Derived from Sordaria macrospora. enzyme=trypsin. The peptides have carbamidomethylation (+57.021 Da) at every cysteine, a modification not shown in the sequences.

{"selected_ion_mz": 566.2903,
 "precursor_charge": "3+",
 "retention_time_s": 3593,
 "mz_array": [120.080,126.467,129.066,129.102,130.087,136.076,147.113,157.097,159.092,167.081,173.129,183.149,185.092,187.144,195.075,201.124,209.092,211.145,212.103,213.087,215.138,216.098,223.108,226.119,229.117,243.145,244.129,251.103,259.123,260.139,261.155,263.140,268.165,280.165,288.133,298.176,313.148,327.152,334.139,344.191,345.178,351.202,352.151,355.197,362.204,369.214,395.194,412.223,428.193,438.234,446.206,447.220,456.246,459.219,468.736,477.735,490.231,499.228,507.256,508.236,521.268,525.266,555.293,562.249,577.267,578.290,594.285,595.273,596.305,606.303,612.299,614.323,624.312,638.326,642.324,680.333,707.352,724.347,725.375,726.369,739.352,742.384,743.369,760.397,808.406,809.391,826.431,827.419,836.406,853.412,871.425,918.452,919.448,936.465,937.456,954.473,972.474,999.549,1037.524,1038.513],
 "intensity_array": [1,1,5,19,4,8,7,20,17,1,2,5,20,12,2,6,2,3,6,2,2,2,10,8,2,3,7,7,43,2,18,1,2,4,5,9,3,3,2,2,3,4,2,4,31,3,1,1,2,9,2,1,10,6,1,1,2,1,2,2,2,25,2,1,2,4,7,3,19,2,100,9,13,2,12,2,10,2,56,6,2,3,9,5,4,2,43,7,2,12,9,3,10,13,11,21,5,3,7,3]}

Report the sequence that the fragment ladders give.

At charge 3+, a precursor m/z of 566.2903 gives a neutral mass of 1695.849 Da.

Starting from water plus a proton (19.018), the y series reads from the C-terminus:
y1 147.113: +128.095 = K
y2 261.155: +114.042 = N
y3 362.204: +101.049 = T
y4 525.266: +163.062 = Y
y5 612.299: +87.033 = S
y6 725.375: +113.076 = L/I
y7 826.431: +101.056 = T
Remainder from the last y ion to MH+: 870.43 = a gap, left open

b ladder from the N-terminus, baseline proton = 1.007:
b2 185.092: +184.085 = tentatively P + S, order unknown
b3 298.176: +113.084 = L/I
b4 355.197: +57.021 = G
b5 456.246: +101.049 = T
b6 642.324: +186.078 = W
b7 743.369: +101.045 = T
b8 871.425: +128.056 = Q
b9 972.474: +101.049 = T

That gives (184.085 Da)LGTWTQTLSYTNK; these steps do not settle the rest. L is written for L/I.

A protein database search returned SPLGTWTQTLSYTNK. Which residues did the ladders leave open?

184.085: SP, 184.085 by calculation
Total: 1695.847 Da calculated, 1695.849 Da from the precursor.

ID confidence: 99%
Explained peaks: 129.102 (y1-H2O); 130.087 (y1-NH3); 136.076 (immonium Y); 147.113 (y1); 157.097 (a2); 159.092 (immonium W); 167.081 (b2-H2O); 173.129 (int. LS-CO); 183.149 (int. PL-CO); 185.092 (b2); 187.144 (int. TL-CO); 201.124 (int. LS); 211.145 (int. PL); 215.138 (int. TL); 216.098 (int. TN); 223.108 (int. SY-CO); 243.145 (y2-H2O); 244.129 (y2-NH3); 251.103 (int. SY); 260.139 (int. TW-CO); 261.155 (y2); 263.140 (y4++); 268.165 (int. PLG); 280.165 (b3-H2O); 288.133 (int. TW); 298.176 (b3); 334.139 (int. SYT-H2O); 344.191 (y3-H2O); 345.178 (y3-NH3); 352.151 (int. SYT); 355.197 (b4); 362.204 (y3); 369.214 (int. PLGT); 438.234 (b5-H2O); 446.206 (int. GTWT); 456.246 (b5); 468.736 (y8-H2O++); 507.256 (y4-H2O); 508.236 (y4-NH3); 525.266 (y4); 555.293 (int. PLGTW); 594.285 (y5-H2O); 595.273 (y5-NH3); 612.299 (y5); 624.312 (b6-H2O); 642.324 (b6); 725.375 (y6); 743.369 (b7); 826.431 (y7); 853.412 (b8-H2O); 871.425 (b8); 936.465 (y8-H2O); 937.456 (y8-NH3); 972.474 (b9); 1037.524 (y9-H2O); 1038.513 (y9-NH3)